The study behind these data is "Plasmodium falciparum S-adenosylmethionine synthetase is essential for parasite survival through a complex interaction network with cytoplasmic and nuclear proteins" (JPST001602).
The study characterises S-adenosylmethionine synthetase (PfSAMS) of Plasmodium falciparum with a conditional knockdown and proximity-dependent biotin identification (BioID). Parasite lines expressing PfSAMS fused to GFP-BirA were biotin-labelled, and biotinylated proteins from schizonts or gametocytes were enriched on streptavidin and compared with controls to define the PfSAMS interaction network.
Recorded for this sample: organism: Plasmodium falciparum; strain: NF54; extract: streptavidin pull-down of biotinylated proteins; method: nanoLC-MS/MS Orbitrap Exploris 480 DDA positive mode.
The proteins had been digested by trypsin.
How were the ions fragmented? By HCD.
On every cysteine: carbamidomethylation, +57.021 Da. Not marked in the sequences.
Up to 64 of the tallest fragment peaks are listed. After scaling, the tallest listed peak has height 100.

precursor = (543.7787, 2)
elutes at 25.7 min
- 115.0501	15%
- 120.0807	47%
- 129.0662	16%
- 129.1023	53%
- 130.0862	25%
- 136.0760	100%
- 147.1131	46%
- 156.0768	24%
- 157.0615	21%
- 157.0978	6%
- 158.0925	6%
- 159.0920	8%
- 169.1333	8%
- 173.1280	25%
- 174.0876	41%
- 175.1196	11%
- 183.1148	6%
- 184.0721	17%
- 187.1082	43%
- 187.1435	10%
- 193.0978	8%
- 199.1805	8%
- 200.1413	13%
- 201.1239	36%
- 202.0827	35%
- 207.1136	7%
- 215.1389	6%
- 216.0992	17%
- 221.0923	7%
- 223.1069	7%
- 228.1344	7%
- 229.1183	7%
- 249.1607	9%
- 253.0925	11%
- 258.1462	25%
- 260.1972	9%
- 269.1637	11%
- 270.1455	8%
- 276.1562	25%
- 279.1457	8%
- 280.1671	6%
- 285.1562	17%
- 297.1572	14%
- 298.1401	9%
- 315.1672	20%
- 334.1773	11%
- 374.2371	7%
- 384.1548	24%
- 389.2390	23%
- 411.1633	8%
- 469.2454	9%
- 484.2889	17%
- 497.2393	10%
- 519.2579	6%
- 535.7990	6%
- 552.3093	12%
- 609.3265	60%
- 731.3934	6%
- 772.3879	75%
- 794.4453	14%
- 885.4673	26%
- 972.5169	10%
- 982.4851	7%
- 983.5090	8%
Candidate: NSLYGYIEK
Estimated probability: 0.99
Runners-up: none in contention
Modifications: none
Elemental formula: C50H75N11O16
Monoisotopic mass: 1085.5393 Da
Mass error: +3.2 ppm
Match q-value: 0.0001
Measured neutral mass: 1085.543 Da
Order not fixed by the main ion series: none
Fragment annotation:
mz,ion
136.0760,imm Y
772.3879,y6+
609.3265,y5+
129.1023,y1-H2O+
147.1131,y1+
174.0876,a2+
201.1239,internal SL
202.0827,b2+
885.4673,y7+
173.1280,internal SL-CO
258.1462,y2-H2O+
276.1562,y2+
130.0862,y1-NH3+
384.1548,internal YGY
389.2390,y3+
315.1672,b3+
184.0721,b2-H2O+
297.1572,b3-H2O+
552.3093,y4+
334.1773,internal LYG
972.5169,y8+
497.2393,internal LYGY
298.1401,b3-NH3+
193.0978,internal YG-CO
221.0923,internal YG
183.1148,internal SL-H2O